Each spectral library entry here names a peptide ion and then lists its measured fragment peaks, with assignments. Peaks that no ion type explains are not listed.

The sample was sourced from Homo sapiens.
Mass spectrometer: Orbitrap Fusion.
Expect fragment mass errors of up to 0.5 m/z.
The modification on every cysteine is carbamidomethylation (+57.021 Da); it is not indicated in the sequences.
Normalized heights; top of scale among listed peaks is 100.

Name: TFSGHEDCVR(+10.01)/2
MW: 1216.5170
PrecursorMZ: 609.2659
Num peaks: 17
120.07 31 imm. F
167.06 17 y1-H2O
185.09 36 y1
221.11 100 a2
249.07 20 b2
413.04 38 y6(2+)
441.74 27 y7(2+)
444.19 35 y3
485.36 65 y8(2+)
559.16 50 y4
600.54 72 precursor-H2O(2+)
688.29 52 y5
689.23 21 y5 iso1
825.40 17 y6
882.39 22 y7
969.39 83 y8
970.40 29 y8 iso1
Confidence: 0.99

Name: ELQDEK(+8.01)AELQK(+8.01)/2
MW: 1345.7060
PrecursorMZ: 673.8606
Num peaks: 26
137.07 98 y1-H2O
155.07 49 y1
215.16 100 a2
225.07 30 b2-H2O
243.06 19 b2
265.13 23 y2-H2O
266.15 42 y2-NH3
283.17 22 y2
353.12 32 b3-H2O
396.24 22 y3
468.18 21 b4-H2O
552.97 23 y9(2+)
596.34 39 y5
597.25 20 y5 iso1
609.59 23 y10(2+)
664.72 35 precursor-H2O(2+)
732.42 30 y6
822.34 18 b7
861.44 23 y7
933.38 25 b8-H2O
951.38 20 b8
976.44 60 y8
977.47 34 y8 iso1
1087.52 22 y9-NH3
1104.51 43 y9
1105.45 20 y9 iso1
Confidence: 0.99